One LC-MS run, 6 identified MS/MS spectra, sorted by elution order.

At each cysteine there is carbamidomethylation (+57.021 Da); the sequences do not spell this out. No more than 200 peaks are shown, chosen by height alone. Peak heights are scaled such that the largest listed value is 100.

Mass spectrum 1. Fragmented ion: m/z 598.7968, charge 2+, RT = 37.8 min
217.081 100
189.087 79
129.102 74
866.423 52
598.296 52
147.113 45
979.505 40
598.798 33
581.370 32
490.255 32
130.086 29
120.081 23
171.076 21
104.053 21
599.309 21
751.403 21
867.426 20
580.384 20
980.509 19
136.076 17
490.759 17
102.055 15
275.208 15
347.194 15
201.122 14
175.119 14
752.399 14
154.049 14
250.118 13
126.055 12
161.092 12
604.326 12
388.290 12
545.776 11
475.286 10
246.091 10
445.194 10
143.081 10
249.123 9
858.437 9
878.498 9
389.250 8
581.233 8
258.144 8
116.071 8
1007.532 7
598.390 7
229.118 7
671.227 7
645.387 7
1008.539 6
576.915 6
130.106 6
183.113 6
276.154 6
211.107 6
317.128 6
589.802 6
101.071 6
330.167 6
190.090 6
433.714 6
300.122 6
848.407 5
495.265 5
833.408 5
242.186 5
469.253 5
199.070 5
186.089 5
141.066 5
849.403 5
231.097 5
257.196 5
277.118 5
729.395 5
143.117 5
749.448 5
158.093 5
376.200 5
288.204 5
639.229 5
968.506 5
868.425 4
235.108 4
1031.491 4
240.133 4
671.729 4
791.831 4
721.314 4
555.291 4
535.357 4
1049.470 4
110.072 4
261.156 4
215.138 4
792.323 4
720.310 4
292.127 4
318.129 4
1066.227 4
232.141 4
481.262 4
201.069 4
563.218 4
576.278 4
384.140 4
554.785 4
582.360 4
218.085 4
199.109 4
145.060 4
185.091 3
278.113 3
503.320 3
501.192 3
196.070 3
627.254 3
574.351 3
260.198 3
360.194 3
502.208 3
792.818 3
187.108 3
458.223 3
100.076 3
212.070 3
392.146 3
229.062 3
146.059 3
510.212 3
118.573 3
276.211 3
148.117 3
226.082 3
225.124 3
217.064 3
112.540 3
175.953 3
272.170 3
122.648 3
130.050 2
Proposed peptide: SELDFEKAEK as its M+1 isotope
Confidence in the match: 99%
Peaks accounted for: imm. E 102.055, imm. F 120.081, y1-H2O 129.102, y1-NH3 130.086, y1-H2O 13C 130.106, y1 147.113, y1 13C 148.117, a2 189.087, a2 13C 190.090, b2-H2O 199.070, LD-CO internal 201.122, b2 217.081, b2 13C 218.085, LD internal 229.118, FE-CO internal 249.123, y2-H2O 258.144, y2 276.154, FE internal 277.118, b3 330.167, y3 347.194, y6²⁺ 376.200, DFE internal 392.146, y7²⁺ 433.714, b4 445.194, EKAE internal 458.223, y4 475.286, y8-H2O²⁺ 481.262, y8²⁺ 490.255, y8²⁺ 13C 490.759, y9-H2O²⁺ 545.776, y9²⁺ 554.785, y9²⁺ 13C 555.291, p²⁺ 598.296, p²⁺ 13C 598.798, y5 604.326, b6 721.314, y6 751.403, y7-H2O 848.407, y7-H2O 13C 849.403, y7 866.423, y7 13C 867.426, y7 13C2 868.425, y8 979.505, y8 13C 980.509, b9 1049.470

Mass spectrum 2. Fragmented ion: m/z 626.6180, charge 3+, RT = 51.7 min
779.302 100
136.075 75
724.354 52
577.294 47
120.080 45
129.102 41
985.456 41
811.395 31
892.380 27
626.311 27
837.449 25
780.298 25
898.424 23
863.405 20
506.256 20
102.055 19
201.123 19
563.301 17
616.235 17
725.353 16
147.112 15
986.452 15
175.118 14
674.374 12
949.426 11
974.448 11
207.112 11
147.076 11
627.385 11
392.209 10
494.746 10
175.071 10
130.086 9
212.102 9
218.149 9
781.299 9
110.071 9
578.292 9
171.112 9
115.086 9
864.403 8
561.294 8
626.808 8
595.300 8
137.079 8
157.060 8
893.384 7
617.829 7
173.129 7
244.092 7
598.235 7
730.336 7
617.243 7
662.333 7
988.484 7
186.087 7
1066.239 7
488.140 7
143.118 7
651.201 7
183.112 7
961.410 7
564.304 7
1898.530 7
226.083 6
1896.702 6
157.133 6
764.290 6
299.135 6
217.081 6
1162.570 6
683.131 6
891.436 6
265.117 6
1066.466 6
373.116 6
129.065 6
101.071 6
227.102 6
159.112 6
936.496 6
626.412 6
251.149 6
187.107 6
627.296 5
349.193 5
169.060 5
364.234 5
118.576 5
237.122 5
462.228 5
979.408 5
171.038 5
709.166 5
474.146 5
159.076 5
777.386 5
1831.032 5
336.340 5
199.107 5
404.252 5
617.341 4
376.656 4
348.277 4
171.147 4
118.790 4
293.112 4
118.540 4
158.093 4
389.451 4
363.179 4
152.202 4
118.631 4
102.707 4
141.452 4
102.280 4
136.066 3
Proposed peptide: KPCDDYISSSFANSSAK as its M+1 isotope
Confidence in the match: 99%
Source protein: Bifunctional inhibitor/plant lipid transfer protein/seed storage helical domain-containing protein (Mp_6g00130, A0AAF6BLY7)
Peaks accounted for: imm. F 120.080, y1-H2O 129.102, y1-NH3 130.086, imm. Y 136.075, imm. Y 13C 137.079, SS-CO internal 147.076, y1 147.112, SS-H2O internal 157.060, AN-CO internal 158.093, SA internal 159.076, SS internal 175.071, AN internal 186.087, y2-NH3 201.123, y2 218.149, PCD internal 373.116, y4 392.209, PCDD internal 488.140, y5 506.256, y6 577.294, b5-H2O 598.235, b5 616.235, b5 13C 617.243, PCDDY internal 651.201, y7 724.354, y7 13C 725.353, PCDDYI internal 764.290, b6 779.302, b6 13C 780.298, b6 13C2 781.299, y8 811.395, b7 892.380, b7 13C 893.384, y9 898.424, b8-H2O 961.410, b8 979.408, y10 985.456, y10 13C 986.452, b9 1066.466

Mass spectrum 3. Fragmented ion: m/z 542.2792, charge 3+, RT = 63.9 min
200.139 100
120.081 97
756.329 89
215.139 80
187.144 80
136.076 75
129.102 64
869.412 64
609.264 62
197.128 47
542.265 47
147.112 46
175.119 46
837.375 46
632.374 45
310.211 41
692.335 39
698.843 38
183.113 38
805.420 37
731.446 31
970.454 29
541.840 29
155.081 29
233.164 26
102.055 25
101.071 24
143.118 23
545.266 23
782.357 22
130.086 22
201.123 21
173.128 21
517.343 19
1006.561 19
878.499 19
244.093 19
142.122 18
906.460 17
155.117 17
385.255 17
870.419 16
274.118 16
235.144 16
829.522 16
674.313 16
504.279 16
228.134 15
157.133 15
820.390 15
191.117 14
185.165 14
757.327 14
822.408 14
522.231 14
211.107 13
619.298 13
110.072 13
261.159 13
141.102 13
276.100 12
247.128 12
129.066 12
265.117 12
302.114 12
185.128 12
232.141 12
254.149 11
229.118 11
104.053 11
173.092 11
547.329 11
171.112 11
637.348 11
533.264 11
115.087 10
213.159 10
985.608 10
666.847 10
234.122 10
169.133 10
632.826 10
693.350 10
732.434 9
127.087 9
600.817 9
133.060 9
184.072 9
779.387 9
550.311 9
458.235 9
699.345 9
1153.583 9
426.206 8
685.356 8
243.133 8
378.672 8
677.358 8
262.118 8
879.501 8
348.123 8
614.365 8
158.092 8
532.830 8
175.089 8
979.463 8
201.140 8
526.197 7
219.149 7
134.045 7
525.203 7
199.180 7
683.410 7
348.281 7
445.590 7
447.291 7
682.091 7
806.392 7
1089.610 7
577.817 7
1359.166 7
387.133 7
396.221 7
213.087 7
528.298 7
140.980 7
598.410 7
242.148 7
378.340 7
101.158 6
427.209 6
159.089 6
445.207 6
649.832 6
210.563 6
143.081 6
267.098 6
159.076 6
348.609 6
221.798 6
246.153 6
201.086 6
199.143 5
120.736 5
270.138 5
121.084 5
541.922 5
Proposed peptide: NLDQM(ox)QFVDTLRK as its M+1 isotope
Confidence in the match: 99%
Source protein: EF-hand domain-containing protein (AXG93_4461s1300, A0A176WRB5)
Peaks accounted for: imm. Q 101.071, imm. M 104.053, imm. F 120.081, imm. F 13C 121.084, y1-H2O 129.102, y1-NH3 130.086, y1 147.112, a2 200.139, b2-NH3 211.107, b2 228.134, y4 517.343, y5-H2O 614.365, y5 632.374, y10-NH3²⁺ 632.826, y11-CH4SO²⁺ 666.847, y11²⁺ 698.843, y11²⁺ 13C 699.345, y6 731.446, y7 878.499, y7 13C 879.501, y8 1006.561, y9 1153.583

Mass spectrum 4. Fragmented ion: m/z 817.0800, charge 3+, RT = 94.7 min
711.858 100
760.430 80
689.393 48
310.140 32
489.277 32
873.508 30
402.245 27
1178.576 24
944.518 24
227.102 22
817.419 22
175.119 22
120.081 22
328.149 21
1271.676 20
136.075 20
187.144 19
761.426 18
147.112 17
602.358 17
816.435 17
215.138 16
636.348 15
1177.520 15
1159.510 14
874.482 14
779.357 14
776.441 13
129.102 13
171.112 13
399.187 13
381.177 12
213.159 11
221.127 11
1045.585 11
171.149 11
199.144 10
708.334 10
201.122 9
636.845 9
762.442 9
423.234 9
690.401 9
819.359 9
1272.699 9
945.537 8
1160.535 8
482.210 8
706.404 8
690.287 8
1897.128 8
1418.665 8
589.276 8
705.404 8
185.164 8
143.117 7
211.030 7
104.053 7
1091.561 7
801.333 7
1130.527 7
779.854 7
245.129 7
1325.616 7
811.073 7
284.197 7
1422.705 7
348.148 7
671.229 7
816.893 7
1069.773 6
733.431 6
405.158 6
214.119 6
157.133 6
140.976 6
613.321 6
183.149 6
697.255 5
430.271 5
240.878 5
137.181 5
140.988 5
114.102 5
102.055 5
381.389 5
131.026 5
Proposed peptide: LDDNM(ox)TLGSLTPETAIASLSGAVR as its M+1 isotope
Confidence in the match: 90%
Peaks accounted for: imm. E 102.055, imm. M 104.053, y1 175.119, a2 201.122, TPE-H2O internal 310.140, TPE internal 328.149, PETA internal 399.187, y4 402.245, y5 489.277, y6 602.358, y13²⁺ 636.348, y13²⁺ 13C 636.845, y7 689.393, y7 13C 690.401, y8 760.430, b7-H2O 801.333, p-NH3³⁺ 811.073, b7 819.359, y9 873.508, y11 1045.585, b11-H2O 1159.510, b11 1177.520, y13 1271.676

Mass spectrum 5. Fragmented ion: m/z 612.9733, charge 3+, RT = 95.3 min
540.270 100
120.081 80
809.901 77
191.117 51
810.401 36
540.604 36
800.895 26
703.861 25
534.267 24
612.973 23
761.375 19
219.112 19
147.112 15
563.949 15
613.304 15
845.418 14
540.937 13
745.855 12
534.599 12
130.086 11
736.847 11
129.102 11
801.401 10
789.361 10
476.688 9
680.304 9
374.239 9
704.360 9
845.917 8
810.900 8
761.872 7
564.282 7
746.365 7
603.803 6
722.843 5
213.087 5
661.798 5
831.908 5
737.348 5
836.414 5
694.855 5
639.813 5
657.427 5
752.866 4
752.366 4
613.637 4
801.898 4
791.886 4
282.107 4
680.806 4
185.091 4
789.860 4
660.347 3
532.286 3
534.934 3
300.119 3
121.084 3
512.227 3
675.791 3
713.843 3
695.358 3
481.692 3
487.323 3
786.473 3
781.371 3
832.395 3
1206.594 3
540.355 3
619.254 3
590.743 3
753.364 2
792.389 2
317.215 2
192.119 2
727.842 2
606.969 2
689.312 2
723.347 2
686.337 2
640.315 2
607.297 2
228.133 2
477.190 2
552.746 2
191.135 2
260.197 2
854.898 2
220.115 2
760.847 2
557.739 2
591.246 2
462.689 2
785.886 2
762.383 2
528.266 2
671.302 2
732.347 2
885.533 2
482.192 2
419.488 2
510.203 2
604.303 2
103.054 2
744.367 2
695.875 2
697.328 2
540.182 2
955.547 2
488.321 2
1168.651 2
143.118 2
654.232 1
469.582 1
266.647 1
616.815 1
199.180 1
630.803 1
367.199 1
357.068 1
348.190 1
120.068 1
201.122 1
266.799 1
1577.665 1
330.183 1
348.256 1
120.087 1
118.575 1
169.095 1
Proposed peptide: FAPDSIGPEVEGLIGGLK with a calcium ion in place of two protons (+37.947 Da); the site is not settled
Confidence in the match: 90%
Source protein: Phosphoglycerate kinase (AXG93_1543s1030, A0A176VXE6)
Peaks accounted for: imm. F 120.081, imm. F 13C 121.084, y1-H2O 129.102, y1-NH3 130.086, y1 147.112, AP internal 169.095, PD-CO internal 185.091, a2 191.117, a2 13C 192.119, SI internal 201.122, PD internal 213.087, b2 219.112, b2 13C 220.115, IGG internal 228.133, y2 260.197, PDS-H2O internal 282.107, PDS internal 300.119, y3 317.215, y4 374.239, y5 487.323, y16³⁺ 540.270, y16³⁺ 13C 540.604, y16³⁺ 13C2 540.937, y17³⁺ 563.949, y17³⁺ 13C 564.282, y12²⁺ 603.803, y12²⁺ 13C 604.303, p-H2O³⁺ 606.969, p³⁺ 612.973, p³⁺ 13C 613.304, p³⁺ 13C2 613.637, y7 657.427, y13²⁺ 660.347, y14-H2O²⁺ 694.855, y14-H2O²⁺ 13C 695.358, y14²⁺ 703.861, y14²⁺ 13C 704.360, y15-H2O²⁺ 752.366, y15-NH3²⁺ 752.866, y15-NH3²⁺ 13C 753.364, y15²⁺ 761.375, y15²⁺ 13C 761.872, y8 786.473, y16-H2O²⁺ 800.895, y16-H2O²⁺ 13C 801.401, y16-H2O²⁺ 13C2 801.898, y16²⁺ 809.901, y16²⁺ 13C 810.401, y16²⁺ 13C2 810.900, y17-H2O²⁺ 836.414, y17²⁺ 845.418, y17²⁺ 13C 845.917, y9 885.533, y12 1206.594

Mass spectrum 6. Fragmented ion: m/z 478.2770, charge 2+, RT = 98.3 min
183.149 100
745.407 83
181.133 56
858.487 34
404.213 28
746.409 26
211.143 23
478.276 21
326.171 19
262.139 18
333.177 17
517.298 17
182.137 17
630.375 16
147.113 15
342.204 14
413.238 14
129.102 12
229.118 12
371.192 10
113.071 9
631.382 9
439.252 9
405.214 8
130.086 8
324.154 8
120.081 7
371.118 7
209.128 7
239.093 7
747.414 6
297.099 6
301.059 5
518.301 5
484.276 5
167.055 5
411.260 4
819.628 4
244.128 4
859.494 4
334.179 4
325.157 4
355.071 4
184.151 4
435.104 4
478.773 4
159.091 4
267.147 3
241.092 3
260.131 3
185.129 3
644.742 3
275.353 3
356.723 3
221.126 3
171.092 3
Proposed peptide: PIDILAADK
Confidence in the match: 99%
Source protein: Phosphoglycerate kinase (AXG93_1543s1030, A0A176VXE6)
Peaks accounted for: y1-H2O 129.102, y1-NH3 130.086, y1 147.113, a2 183.149, a2 13C 184.151, LA internal 185.129, b2 211.143, ID internal 229.118, y2-H2O 244.128, y2 262.139, b3 326.171, y3 333.177, y3 13C 334.179, IDI internal 342.204, LAAD internal 371.192, y4 404.213, y4 13C 405.214, a4 411.260, DILA internal 413.238, b4 439.252, p²⁺ 478.276, p²⁺ 13C 478.773, y5 517.298, y5 13C 518.301, y6 630.375, y6 13C 631.382, y7 745.407, y7 13C 746.409, y7 13C2 747.414, y8 858.487, y8 13C 859.494

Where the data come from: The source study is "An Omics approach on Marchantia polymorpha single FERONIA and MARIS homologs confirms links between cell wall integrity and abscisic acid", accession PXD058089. The material is from Marchantia polymorpha. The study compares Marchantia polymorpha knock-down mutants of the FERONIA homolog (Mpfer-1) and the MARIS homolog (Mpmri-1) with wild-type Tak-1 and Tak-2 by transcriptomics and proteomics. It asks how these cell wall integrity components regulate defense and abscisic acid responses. Recorded for this sample: run type: fraction series; material: thallus with rhizoids; pooled conditions: Tak-1, Tak-2, Mpfer-1, Mpmri-1; extract: strong cation exchange fractionation; fraction: SCX fraction 7. The digest was prepared with trypsin. The mass spectrometer used was Q Exactive Plus, with HCD as the fragmentation method.